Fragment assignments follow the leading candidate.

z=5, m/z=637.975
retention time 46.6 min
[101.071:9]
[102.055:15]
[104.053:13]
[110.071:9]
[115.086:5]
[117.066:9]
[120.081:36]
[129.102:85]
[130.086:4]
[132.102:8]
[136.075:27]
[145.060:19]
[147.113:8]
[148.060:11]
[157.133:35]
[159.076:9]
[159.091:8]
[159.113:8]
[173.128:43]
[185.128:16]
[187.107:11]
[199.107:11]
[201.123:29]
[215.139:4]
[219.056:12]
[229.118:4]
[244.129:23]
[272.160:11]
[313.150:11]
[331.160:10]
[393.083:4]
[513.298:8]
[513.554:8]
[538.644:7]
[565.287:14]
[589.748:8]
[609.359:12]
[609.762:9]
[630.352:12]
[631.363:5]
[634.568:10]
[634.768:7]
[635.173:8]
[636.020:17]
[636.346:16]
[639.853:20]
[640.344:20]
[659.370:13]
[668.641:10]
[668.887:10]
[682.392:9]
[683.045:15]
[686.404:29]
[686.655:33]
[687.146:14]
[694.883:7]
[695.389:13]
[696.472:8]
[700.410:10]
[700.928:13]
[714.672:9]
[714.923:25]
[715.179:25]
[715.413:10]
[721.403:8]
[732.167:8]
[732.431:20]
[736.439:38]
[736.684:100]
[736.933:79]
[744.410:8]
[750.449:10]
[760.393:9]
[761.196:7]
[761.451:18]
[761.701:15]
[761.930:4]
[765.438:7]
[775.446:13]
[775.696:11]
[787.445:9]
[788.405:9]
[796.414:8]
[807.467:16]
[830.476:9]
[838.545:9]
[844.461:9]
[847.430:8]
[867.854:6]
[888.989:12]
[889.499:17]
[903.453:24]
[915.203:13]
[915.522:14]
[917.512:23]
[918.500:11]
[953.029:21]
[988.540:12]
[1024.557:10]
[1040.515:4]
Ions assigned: y1+ +K 147.113, y3++ +GL 159.113, y12++ 700.410, y14++ +DV 807.467, y14+++ 538.644, y15++ +Y 888.989, y16++ +G 917.512, y17++ +A 953.029, y18++ +A 988.540, y18+++ 659.370, y19+++ +A 683.045, y21+++ +AL 744.410, b2+ +SG 145.060, b3+ +V 244.129, b4+ +S 331.160, b18++ 844.461, y1-H2O+ 129.102, y1-NH3+ 130.086, b4-H2O+ 313.150, a2+ 117.066, precursor-NH3^5 634.568, E immonium 102.055, Y immonium 136.075, precursor-NH3^5 M+1 634.768
Candidate sequences:
1. SGVSLAALKKALAAAGYDVEKNNSRIKLGLK	90%
PTMs: none; Elemental formula: C141H245N41O42; Precursor neutral mass: 3184.839 Da; Stretches of unproven order: S1-G2, L5-K10, A11-L12, E20-L28, G29-L30

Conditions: Sample: Homo sapiens. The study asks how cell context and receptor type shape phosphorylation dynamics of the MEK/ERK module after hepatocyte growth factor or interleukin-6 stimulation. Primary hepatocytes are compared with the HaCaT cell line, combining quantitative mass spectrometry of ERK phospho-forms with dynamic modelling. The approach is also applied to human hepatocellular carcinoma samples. For digestion, trypsin was used. Peptides were fragmented with HCD.